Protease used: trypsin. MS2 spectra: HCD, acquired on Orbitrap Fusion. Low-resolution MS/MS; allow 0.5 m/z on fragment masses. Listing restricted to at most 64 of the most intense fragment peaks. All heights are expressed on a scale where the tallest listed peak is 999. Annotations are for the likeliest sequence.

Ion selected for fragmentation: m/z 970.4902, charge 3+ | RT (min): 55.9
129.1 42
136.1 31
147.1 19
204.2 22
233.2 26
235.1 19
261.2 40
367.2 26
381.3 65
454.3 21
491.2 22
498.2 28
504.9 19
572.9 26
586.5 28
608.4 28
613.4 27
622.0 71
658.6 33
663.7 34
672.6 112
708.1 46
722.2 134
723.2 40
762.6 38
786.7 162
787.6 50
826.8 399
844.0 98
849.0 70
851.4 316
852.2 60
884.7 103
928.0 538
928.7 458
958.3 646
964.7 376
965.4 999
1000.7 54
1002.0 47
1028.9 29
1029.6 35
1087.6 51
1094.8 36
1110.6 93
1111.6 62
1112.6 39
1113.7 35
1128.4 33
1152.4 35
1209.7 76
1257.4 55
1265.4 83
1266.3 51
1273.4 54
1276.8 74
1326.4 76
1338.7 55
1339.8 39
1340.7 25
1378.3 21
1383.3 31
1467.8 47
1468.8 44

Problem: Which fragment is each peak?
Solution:
136.1  Imm-Y
147.1  y1
381.3  y3
454.3  b8++
608.4  y5
622.0  b11++
672.6  b12++
722.2  b13++
786.7  b14++
844.0  b23+++
851.4  b15++
958.3  b17++
964.7  parent-H2O+++
1002.0  y18++
1110.6  y10
1111.6  y10 iso1
1209.7  y11
1265.4  b23++
1338.7  y12
1339.8  y12 iso1
1467.8  y13
1468.8  y13 iso1

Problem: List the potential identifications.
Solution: RSRGFGFVTYATVEEVDAAMNARPHK (0.99)

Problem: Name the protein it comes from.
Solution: Heterogeneous nuclear ribonucleoprotein A1 (HNRNPA1, P09651), residues 53 to 78 (not unique: other genes encoding it, 1).